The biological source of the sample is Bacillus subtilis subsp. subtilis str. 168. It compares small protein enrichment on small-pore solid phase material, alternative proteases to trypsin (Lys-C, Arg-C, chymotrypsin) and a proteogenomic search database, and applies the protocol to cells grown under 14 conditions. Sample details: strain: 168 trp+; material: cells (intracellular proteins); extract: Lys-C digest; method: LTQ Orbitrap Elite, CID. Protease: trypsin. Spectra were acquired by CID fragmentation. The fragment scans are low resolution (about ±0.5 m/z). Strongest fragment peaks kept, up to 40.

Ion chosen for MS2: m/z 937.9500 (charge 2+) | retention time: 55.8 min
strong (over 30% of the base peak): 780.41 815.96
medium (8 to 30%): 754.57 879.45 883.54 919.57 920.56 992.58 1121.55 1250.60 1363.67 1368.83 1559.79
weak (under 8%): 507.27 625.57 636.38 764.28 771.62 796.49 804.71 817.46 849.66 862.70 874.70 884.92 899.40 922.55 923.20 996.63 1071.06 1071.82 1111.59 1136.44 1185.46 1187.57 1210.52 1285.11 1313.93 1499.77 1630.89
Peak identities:
* 507.27 = y(4)
* 625.57 = b(6)
* 636.38 = y(5)
* 754.57 = b(7)
* 764.28 = y(6)
* 771.62 = y(13)-H2O(2+)
* 780.41 = y(13)(2+)
* 815.96 = y(14)(2+)
* 879.45 = y(7)
* 883.54 = b(8)
* 992.58 = y(8)
* 996.63 = b(9)
* 1111.59 = b(10)
* 1121.55 = y(9)
* 1250.60 = y(10)
* 1363.67 = y(11)
* 1368.83 = b(12)
* 1499.77 = b(13)
* 1559.79 = y(13)
* 1630.89 = y(14)
Peptide call: MIAPVLEELDQEMGD(cam)K
ID confidence: 55%
Also possible: MIAPVLEELDQEM(cam)GDK (10%)
Positional isomers that this scan does not fully resolve.
Observed mass: 1873.885 Da